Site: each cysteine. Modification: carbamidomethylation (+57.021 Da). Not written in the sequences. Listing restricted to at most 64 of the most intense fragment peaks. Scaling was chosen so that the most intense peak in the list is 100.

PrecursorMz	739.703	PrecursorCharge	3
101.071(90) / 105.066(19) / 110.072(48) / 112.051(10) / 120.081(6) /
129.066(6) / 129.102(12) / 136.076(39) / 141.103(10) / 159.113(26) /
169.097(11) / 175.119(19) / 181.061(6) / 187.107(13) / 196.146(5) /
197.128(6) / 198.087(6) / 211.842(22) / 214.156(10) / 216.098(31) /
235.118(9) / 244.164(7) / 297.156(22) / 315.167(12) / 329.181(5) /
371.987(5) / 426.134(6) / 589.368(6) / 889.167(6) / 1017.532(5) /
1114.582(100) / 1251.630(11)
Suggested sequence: VSQLYDM[+15.9949]IHPNANETLTVR (fairly confident)
PTMs: oxidation on M7; Chemical formula: C95H153N27O32S; Theoretical neutral mass: 2216.0896 Da; Share of listed intensity explained: 78%; Bonds covered: 7 of 18; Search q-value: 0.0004; Source protein: Peroxiredoxin (H16_A2819, Q0K7X4); Location: 104-122; Order taken from the database: V1-S2, L4-I8, N11-E14, T15-V18
Fragment ions:
m/z 101.07: imm Q
m/z 110.07: imm H
m/z 136.08: imm Y
m/z 159.11: a2
m/z 169.10: b2-H2O
m/z 175.12: y1
m/z 187.11: b2
m/z 198.09: int. SQ-H2O
m/z 216.10: int. SQ
m/z 235.12: int. HP
m/z 297.16: b3-H2O
m/z 315.17: b3
m/z 329.18: int. SQL
m/z 426.13: int. YDM[+15.9949]
m/z 589.37: y5
m/z 1017.53: y9
m/z 1114.58: y10
m/z 1251.63: y11

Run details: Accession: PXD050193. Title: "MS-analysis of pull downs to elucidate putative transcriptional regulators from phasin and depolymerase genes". The sample material stems from Cupriavidus necator H16. Promoter pull-down assays with crude protein extracts of a Ralstonia eutropha (Cupriavidus necator) H16-derived PHA copolymer-producing strain were used to find putative transcriptional regulators of the phasin gene phaP1 and the depolymerase genes phaZ3 and phaZ5. Extracts came from the growth phase (24 h, basal PHA) and the PHA-accumulation phase (72 h) on canola oil. Experimental condition: strain: Re2058/pCB113 (derived from H16); material: promoter pull-down eluate from crude protein extract; medium: mineral salts medium with canola oil and urea; treatment: promoter DNA pull-down. The digest was prepared with trypsin. Spectra were acquired on Q Exactive HF. The software merged each recognised isotope cluster into one peak at charge 1.